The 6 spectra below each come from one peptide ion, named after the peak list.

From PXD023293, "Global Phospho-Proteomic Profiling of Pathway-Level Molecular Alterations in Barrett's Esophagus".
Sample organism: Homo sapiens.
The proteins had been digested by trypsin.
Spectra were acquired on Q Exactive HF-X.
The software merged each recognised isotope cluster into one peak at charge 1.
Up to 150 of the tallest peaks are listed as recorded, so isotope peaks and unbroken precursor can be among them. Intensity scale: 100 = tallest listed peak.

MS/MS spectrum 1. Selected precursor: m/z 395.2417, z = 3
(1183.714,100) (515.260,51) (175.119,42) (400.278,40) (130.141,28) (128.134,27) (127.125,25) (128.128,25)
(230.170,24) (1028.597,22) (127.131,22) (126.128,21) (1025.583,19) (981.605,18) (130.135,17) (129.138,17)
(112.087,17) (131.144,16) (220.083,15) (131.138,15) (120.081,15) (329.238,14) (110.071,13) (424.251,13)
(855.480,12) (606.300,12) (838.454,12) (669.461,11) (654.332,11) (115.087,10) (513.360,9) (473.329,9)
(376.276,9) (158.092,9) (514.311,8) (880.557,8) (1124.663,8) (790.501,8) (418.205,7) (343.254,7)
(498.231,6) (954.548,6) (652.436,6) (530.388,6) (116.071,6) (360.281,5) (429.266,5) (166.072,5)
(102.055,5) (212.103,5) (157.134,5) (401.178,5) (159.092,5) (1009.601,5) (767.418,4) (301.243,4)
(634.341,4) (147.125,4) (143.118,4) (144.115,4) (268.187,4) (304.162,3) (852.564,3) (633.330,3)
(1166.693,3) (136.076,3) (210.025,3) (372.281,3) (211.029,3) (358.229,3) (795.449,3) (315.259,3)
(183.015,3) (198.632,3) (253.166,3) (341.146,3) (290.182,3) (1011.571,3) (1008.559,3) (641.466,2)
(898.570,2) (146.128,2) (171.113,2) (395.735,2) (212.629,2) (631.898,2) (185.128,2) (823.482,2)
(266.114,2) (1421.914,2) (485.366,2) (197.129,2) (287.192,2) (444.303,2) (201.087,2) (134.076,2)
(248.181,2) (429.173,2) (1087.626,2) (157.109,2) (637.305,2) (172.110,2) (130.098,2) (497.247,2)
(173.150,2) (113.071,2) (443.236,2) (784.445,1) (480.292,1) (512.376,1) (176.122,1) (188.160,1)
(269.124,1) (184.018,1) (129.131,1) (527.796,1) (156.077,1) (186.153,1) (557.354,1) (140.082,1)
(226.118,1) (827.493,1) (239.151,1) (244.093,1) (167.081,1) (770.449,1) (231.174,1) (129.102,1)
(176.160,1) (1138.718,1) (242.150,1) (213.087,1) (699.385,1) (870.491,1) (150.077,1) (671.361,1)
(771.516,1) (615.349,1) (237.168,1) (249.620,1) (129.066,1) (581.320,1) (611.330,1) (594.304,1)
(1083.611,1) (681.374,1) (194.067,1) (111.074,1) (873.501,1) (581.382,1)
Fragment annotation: 102.055 immonium E; 112.087 immonium R-NH3; 126.128 tag reporter; 127.125 tag reporter; 127.131 tag reporter; 128.128 tag reporter; 128.134 tag reporter; 129.131 tag reporter; 129.138 tag reporter; 130.135 tag reporter; 130.141 tag reporter; 131.138 tag reporter; 131.144 tag reporter; 157.109 y1-H2O; 158.092 y1-NH3; 175.119 y1; 176.122 y1 13C; 230.170 cleaved tag; 231.174 cleaved tag 13C; 249.620 y4-NH3++; 301.243 a1; 304.162 y2; 329.238 b1; 341.146 internal-PNE; 372.281 a2; 400.278 b2; 401.178 y3-NH3; 418.205 y3; 485.366 a3; 497.247 y4-H2O; 498.231 y4-NH3; 513.360 b3; 515.260 y4; 641.466 a4; 652.436 b4-NH3; 654.332 y5-NH3; 669.461 b4; 671.361 y5; 767.418 y6-NH3; 784.445 y6; 838.454 y7-NH3; 852.564 a6; 855.480 y7; 880.557 b6; 981.605 a7; 1009.601 b7; 1183.714 p
Potential peptides:
1. (tmt)-VAIRPNER - high
Mods: a TMT 6/10/11-plex tag on the N-terminus
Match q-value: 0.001
Order taken from the database: none

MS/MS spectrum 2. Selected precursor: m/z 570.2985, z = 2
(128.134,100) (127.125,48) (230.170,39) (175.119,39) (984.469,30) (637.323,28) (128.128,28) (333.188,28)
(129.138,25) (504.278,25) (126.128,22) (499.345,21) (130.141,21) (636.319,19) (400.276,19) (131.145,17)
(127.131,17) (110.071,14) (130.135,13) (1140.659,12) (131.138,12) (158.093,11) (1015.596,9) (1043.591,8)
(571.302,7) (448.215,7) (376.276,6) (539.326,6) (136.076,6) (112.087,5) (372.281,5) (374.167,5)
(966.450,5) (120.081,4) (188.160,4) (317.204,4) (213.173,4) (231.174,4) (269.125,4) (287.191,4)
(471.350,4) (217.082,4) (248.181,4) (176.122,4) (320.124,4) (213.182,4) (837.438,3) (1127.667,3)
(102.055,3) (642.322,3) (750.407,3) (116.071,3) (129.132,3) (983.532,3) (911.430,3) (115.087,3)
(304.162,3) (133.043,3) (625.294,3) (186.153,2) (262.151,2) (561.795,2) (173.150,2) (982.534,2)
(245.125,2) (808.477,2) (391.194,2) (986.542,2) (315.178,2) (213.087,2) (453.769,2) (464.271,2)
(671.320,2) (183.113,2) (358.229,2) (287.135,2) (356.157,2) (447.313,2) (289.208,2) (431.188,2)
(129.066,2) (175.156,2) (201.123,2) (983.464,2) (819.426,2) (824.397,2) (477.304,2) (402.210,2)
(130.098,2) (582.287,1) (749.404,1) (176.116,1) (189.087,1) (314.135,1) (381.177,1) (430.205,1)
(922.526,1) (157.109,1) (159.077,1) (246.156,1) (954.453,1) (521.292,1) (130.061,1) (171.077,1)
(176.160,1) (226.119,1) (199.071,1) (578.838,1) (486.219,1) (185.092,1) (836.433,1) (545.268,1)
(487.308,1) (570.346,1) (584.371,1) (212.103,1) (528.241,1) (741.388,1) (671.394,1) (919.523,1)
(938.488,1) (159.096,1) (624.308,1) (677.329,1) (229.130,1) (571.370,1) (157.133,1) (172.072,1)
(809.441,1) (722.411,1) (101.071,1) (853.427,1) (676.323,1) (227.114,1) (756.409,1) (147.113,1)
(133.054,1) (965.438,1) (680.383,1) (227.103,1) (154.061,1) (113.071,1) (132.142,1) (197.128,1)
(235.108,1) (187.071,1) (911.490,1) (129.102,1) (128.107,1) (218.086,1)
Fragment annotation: 102.055 immonium E; 112.087 immonium R-NH3; 120.081 immonium F; 126.128 tag reporter; 127.125 tag reporter; 127.131 tag reporter; 128.128 tag reporter; 128.134 tag reporter; 129.132 tag reporter; 129.138 tag reporter; 130.135 tag reporter; 130.141 tag reporter; 131.138 tag reporter; 131.145 tag reporter; 132.142 tag reporter 13C; 157.109 y1-H2O; 158.093 y1-NH3; 159.096 y1-NH3 13C; 175.119 y1; 176.122 y1 13C; 230.170 cleaved tag; 231.174 cleaved tag 13C; 287.135 y2-NH3; 289.208 a1; 304.162 y2; 317.204 b1; 320.124 internal-FGD; 374.167 y3-NH3; 391.194 y3; 464.271 b2; 504.278 y4; 521.292 b3; 636.319 b4; 676.323 y6; 749.404 b5; 836.433 b6
Potential peptides:
1. (tmt)-SFGDISER - high
Mods: a TMT 6/10/11-plex tag on the N-terminus
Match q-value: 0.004
Order taken from the database: none

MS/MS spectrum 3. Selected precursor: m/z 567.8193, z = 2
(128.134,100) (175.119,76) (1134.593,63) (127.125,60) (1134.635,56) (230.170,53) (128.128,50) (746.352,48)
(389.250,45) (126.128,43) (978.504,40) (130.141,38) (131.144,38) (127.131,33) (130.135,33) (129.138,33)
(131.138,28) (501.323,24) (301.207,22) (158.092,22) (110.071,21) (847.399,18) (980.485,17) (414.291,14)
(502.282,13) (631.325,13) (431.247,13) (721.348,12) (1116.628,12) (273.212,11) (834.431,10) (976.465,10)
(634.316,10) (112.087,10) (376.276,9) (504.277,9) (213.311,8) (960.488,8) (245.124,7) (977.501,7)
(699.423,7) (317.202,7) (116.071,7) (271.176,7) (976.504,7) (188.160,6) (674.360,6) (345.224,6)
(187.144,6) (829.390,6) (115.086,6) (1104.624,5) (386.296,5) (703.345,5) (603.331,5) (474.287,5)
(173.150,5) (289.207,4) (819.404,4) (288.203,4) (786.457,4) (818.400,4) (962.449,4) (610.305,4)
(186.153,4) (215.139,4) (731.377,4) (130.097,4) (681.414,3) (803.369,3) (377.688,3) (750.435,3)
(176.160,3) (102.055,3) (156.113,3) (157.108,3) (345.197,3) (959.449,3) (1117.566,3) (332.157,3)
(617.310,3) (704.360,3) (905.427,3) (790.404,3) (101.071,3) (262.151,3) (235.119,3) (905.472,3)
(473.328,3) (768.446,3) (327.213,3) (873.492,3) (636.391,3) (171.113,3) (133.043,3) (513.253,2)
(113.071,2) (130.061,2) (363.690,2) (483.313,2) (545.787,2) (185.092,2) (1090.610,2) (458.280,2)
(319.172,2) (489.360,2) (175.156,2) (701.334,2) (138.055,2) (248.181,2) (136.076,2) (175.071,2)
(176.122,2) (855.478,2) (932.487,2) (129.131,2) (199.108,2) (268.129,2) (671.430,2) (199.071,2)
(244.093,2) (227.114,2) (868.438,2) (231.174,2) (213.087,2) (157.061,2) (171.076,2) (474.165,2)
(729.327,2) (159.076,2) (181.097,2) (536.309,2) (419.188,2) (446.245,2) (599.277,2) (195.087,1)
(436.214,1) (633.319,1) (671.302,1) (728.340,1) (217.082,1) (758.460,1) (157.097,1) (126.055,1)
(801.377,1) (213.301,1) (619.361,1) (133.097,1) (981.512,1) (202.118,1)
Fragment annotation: 112.087 immonium R-NH3; 126.128 tag reporter; 127.125 tag reporter; 127.131 tag reporter; 128.128 tag reporter; 128.134 tag reporter; 129.131 tag reporter; 129.138 tag reporter; 130.135 tag reporter; 130.141 tag reporter; 131.138 tag reporter; 131.144 tag reporter; 157.108 y1-H2O; 158.092 y1-NH3; 175.119 y1; 176.122 y1 13C; 230.170 cleaved tag; 231.174 cleaved tag 13C; 245.124 y2-NH3; 262.151 y2; 273.212 a1; 301.207 b1; 332.157 y3-NH3; 386.296 a2; 414.291 b2; 419.188 y4-NH3; 436.214 y4; 473.328 a3; 483.313 b3-H2O; 501.323 b3; 634.316 y6; 671.430 a5; 681.414 b5-H2O; 699.423 b5; 721.348 y7; 758.460 a6; 768.446 b6-H2O; 786.457 b6; 834.431 y8; 855.478 b7-H2O; 873.492 b7; 1134.635 p
Potential peptides:
1. (tmt)-AISPTSSSR - high
Mods: a TMT 6/10/11-plex tag on the N-terminus
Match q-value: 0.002
Order taken from the database: P4-T5

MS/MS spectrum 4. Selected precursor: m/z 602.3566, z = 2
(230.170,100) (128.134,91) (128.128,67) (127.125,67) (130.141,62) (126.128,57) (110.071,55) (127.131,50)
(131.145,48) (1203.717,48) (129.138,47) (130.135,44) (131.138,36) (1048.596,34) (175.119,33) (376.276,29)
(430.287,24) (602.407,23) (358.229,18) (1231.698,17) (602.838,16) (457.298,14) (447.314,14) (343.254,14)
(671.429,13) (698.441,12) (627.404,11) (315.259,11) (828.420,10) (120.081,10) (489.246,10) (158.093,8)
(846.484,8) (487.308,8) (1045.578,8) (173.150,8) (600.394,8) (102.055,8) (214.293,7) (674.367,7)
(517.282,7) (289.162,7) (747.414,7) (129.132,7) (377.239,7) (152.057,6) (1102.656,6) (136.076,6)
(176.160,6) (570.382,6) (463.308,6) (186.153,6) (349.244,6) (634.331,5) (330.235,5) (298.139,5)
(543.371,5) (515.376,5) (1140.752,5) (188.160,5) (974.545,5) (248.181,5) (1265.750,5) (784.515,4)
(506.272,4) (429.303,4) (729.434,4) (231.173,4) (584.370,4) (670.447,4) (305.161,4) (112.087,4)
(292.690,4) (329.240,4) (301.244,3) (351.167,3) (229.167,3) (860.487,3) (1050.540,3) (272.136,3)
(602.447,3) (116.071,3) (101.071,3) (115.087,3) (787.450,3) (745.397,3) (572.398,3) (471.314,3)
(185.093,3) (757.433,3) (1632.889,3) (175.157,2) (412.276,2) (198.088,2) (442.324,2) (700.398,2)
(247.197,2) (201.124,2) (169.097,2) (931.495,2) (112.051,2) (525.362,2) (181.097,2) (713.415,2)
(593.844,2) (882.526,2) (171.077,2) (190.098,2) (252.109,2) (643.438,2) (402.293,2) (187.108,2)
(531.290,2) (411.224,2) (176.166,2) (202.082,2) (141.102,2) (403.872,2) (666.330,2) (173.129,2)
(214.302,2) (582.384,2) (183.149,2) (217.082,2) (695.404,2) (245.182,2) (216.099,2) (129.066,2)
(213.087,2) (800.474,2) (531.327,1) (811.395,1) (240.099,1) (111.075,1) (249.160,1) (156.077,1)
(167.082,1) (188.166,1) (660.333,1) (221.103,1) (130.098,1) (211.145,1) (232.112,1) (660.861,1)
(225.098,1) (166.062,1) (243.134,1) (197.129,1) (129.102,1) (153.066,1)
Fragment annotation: 101.071 immonium Q; 112.087 immonium R-NH3; 120.081 immonium F; 126.128 tag reporter; 127.125 tag reporter; 127.131 tag reporter; 128.128 tag reporter; 128.134 tag reporter; 129.132 tag reporter; 129.138 tag reporter; 130.135 tag reporter; 130.141 tag reporter; 131.138 tag reporter; 131.145 tag reporter; 158.093 y1-NH3; 175.119 y1; 230.170 cleaved tag; 231.173 cleaved tag 13C; 289.162 y5++; 305.161 y2-NH3; 330.235 a1; 358.229 b1; 429.303 a2; 457.298 b2; 489.246 y4-NH3; 506.272 y4; 570.382 b3; 593.844 p-NH3++; 627.404 b4; 634.331 y6; 670.447 a5; 698.441 b5; 747.414 y7; 846.484 y8; 882.526 b7
Potential peptides:
1. (tmt)-QVLGAPSFR - high
Mods: a TMT 6/10/11-plex tag on the N-terminus
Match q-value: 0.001
Order taken from the database: P6-S7

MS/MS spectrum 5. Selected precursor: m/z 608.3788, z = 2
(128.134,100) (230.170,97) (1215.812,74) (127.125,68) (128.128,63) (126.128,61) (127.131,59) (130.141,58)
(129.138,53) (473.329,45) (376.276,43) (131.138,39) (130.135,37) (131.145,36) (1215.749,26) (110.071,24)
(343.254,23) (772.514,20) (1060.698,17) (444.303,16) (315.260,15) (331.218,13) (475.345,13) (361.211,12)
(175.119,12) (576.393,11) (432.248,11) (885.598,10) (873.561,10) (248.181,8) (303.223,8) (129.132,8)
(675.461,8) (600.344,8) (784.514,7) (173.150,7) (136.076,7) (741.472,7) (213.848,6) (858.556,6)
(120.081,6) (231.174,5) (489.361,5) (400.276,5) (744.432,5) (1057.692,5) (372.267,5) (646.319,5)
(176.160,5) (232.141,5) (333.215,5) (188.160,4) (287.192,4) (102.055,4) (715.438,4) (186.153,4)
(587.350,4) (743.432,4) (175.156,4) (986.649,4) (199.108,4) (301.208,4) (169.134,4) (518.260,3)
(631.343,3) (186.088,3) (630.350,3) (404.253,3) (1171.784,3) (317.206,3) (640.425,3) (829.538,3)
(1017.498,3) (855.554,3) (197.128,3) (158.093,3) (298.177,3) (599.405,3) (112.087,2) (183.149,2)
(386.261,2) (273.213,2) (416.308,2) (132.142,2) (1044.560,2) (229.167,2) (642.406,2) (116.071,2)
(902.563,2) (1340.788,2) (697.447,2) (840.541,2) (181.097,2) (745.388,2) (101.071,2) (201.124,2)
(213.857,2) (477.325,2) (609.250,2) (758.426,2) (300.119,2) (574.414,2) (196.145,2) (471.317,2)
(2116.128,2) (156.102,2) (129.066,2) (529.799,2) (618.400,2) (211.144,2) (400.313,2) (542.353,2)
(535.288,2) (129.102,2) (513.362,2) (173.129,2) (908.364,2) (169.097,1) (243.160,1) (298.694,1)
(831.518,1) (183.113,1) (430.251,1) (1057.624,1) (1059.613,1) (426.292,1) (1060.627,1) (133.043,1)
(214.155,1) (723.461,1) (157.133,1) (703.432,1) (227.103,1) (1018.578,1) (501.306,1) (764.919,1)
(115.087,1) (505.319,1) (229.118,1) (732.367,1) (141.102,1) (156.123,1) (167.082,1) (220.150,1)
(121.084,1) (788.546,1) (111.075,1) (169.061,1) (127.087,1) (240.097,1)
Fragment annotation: 126.128 tag reporter; 127.125 tag reporter; 127.131 tag reporter; 128.128 tag reporter; 128.134 tag reporter; 129.132 tag reporter; 129.138 tag reporter; 130.135 tag reporter; 130.141 tag reporter; 131.138 tag reporter; 131.145 tag reporter; 132.142 tag reporter 13C; 230.170 cleaved tag; 231.174 cleaved tag 13C; 333.215 a1; 361.211 b1; 376.276 y1; 404.253 a2; 432.248 b2; 473.329 y2; 501.306 a3; 630.350 b4; 715.438 a5; 743.432 b5; 784.514 y5; 855.554 y6; 1215.749 p
Potential peptides:
1. (tmt)-MAPTLPK(tmt) - fairly high
Mods: a TMT 6/10/11-plex tag on the N-terminus and a TMT 6/10/11-plex tag on K7
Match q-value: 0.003
Order taken from the database: P3-T4

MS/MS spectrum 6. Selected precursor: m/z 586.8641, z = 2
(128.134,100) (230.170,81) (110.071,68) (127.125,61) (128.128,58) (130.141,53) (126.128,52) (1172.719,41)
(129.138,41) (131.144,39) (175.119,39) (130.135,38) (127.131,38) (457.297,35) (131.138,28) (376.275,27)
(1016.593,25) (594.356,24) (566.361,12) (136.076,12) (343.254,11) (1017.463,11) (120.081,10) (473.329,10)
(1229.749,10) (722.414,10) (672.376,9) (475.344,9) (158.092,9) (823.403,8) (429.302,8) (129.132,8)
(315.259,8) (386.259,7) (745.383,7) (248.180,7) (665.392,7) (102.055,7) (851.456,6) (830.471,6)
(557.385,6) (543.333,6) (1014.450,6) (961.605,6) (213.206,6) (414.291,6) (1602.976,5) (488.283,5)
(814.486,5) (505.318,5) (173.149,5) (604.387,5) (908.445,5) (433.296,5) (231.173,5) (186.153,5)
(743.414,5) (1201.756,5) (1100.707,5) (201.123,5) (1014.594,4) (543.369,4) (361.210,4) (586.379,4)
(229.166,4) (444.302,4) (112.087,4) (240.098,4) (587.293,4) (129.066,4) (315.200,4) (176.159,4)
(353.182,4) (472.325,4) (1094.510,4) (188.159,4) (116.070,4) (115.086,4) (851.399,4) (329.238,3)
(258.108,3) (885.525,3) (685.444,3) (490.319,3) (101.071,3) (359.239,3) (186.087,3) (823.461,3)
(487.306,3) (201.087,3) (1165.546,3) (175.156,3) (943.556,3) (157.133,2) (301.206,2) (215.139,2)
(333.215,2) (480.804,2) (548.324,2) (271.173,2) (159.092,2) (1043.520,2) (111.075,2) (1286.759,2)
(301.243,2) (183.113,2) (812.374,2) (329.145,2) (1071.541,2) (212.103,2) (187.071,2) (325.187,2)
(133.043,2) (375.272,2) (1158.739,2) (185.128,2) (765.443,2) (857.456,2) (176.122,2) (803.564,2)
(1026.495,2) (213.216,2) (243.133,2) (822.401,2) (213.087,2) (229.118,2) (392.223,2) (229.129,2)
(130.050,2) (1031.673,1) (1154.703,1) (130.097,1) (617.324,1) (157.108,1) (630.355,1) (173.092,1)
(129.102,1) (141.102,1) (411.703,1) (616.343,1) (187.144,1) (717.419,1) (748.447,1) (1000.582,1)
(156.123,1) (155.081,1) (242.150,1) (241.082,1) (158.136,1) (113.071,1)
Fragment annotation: 101.071 immonium Q; 102.055 immonium E; 112.087 immonium R-NH3; 126.128 tag reporter; 127.125 tag reporter; 127.131 tag reporter; 128.128 tag reporter; 128.134 tag reporter; 129.132 tag reporter; 129.138 tag reporter; 130.135 tag reporter; 130.141 tag reporter; 131.138 tag reporter; 131.144 tag reporter; 157.108 y1-H2O; 158.092 y1-NH3; 175.119 y1; 176.122 y1 13C; 230.170 cleaved tag; 231.173 cleaved tag 13C; 271.173 y2-NH3; 315.259 a1; 343.254 b1; 359.239 y3; 444.302 b2; 488.283 y4; 557.385 b3; 616.343 y5; 685.444 b4; 814.486 b5; 830.471 y7; 885.525 b6; 1172.719 p
Potential peptides:
1. (tmt)-LTIQEALR - fairly high
Mods: a TMT 6/10/11-plex tag on the N-terminus
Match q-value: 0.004
Order taken from the database: none